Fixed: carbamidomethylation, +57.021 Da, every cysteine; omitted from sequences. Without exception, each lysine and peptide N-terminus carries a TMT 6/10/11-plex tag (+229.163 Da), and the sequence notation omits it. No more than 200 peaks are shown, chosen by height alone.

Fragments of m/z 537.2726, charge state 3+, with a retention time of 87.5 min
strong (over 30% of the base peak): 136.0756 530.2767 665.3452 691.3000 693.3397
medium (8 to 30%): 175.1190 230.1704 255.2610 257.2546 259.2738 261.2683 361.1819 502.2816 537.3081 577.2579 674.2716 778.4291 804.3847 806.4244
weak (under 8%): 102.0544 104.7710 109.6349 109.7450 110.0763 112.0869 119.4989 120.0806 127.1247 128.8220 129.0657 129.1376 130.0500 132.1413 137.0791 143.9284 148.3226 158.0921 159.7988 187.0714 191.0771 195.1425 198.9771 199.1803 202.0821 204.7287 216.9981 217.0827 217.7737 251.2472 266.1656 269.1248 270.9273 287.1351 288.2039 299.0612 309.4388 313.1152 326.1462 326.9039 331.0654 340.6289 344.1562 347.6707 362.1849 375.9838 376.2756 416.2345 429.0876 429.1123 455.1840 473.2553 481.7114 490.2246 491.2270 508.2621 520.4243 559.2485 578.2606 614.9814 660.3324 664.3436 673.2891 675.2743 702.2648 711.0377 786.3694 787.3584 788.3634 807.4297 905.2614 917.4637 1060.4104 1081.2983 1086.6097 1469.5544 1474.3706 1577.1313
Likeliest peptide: GEGGYLINSEGER
Est. probability: 99%
Modifications: only the fixed ones | Chemical formula: C65[13C]4H109N18[15N]O25 | Share of listed intensity explained: 75% | Organism: Mytilus galloprovincialis | Precursor neutral mass: 1608.796 Da
Interpreted peaks: 693.3397 b5 | 665.3452 a5 | 691.3000 y6 | 530.2767 b4 | 136.0756 imm Y | 806.4244 b6 | 804.3847 y7 | 674.2716 y6-NH3 | 577.2579 y5 | 778.4291 a6 | 175.1190 y1 | 361.1819 y3 | 230.1704 tag ion | 502.2816 a4 | 490.2246 y4 | 787.3584 y7-NH3 | 673.2891 y6-H2O | 127.1247 tag reporter | 473.2553 b3 | 158.0921 y1-NH3 | 102.0544 imm E | 917.4637 y8 | 416.2345 b2 | 344.1562 y3-NH3 | 786.3694 y7-H2O | 187.0714 int EG | 287.1351 y2-NH3 | 559.2485 y5-H2O | 578.2606 y5 iso1 | 112.0869 imm R-NH3 | 202.0821 int NS | 129.1376 tag reporter | 217.0827 int SE | 807.4297 b6 iso1 | 788.3634 y7-NH3 iso1 | 137.0791 imm Y iso1 | 675.2743 y6-NH3 iso1 | 491.2270 y4 iso1 | 362.1849 y3 iso1

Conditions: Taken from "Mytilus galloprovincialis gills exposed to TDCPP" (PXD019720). The sample derives from Mytilus galloprovincialis. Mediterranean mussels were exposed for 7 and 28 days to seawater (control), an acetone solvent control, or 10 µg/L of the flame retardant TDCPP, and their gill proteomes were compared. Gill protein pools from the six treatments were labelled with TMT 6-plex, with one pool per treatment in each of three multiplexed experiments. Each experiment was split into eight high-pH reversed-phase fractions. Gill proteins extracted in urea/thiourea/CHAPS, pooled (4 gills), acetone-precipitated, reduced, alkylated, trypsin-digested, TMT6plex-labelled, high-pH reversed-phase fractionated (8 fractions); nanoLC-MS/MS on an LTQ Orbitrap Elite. The sample: run type: fraction series; material: gills; mixed conditions: control, solvent control (acetone) and TDCPP 10 µg/L at 7 and 28 days; extract: high pH reversed-phase peptide fraction; fraction: fraction 1. The digest was prepared with trypsin. MS instrument: LTQ Orbitrap Elite.